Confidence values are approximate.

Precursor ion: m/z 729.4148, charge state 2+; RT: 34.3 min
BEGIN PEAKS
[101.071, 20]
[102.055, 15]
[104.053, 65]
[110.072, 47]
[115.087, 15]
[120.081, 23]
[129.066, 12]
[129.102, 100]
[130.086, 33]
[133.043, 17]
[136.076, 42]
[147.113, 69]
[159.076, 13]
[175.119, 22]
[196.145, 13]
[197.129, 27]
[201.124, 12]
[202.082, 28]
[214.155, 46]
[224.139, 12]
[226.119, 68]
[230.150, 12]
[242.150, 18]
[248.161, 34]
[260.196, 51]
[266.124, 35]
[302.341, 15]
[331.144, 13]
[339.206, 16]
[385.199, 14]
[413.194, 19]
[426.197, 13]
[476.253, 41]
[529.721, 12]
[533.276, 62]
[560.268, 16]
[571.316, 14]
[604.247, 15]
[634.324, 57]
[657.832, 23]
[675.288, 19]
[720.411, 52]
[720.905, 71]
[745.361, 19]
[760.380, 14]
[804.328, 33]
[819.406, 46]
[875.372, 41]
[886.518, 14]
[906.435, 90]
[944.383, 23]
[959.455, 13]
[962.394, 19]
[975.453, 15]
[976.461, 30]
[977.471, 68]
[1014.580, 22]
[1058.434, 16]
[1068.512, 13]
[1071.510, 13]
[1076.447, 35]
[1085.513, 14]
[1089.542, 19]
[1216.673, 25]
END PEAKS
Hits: {"QLSDKEAEIALLK": 0.90}
Mods: none
Chemical formula: C64H112N16O22
Calculated monoisotopic mass: 1456.8137 Da
Mass error: +0.9 ppm
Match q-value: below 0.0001
Precursor neutral mass: 1456.815 Da
Fragment ions:
147.113  y1 +K
260.196  y2 +L
886.518  y8
1216.673  y11 +SDK
242.150  b2 +QL
129.102  y1-H2O
130.086  y1-NH3
224.139  b2-H2O
426.197  b4-H2O
1068.512  b10-NH3
101.071  a1
214.155  a2
720.411  p-H2O++
720.905  p-NH3++
102.055  imm(E)

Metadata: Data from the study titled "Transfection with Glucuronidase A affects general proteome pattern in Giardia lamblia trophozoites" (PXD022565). The material is from Giardia duodenalis assemblage B. Sample details: strain: WBC6; material: trophozoites; genotype: wild type (untransfected); medium: modified TYI-S-33. Proteins were cut into peptides with trypsin. Run on Q Exactive HF, fragmented with HCD.